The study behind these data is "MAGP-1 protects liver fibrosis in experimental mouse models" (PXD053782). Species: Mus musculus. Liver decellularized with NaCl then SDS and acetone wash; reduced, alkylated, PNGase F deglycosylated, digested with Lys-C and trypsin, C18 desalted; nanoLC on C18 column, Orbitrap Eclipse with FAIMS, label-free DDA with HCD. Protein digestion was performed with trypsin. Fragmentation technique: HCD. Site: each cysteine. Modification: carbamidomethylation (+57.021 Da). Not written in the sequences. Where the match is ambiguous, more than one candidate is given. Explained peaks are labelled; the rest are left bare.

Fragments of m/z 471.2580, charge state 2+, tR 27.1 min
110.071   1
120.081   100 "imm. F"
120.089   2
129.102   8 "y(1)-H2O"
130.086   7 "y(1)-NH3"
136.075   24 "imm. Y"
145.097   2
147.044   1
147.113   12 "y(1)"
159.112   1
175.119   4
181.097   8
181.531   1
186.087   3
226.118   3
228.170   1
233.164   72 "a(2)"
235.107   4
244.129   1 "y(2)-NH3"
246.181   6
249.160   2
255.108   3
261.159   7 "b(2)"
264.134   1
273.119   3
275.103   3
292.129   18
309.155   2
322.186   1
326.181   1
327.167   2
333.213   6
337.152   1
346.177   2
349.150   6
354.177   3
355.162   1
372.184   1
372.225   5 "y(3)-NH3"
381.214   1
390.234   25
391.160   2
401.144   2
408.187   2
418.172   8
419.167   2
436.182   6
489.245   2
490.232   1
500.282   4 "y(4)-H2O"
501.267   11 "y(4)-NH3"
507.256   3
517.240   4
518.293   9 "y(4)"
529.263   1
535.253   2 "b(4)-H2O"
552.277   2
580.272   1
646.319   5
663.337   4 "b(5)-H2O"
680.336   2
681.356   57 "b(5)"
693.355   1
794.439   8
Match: LFYEKNK, highly likely, 90%
Modifications: none
Mass error: -0.4 ppm
Intensity explained: 65%
Bonds covered: 4 of 6
From protein: Serine/threonine-protein kinase ULK1 (Ulk1, O70405)
Position in protein: 231-237
Observed mass: 940.501 Da
Order taken from the database: L1-F2, E4-K5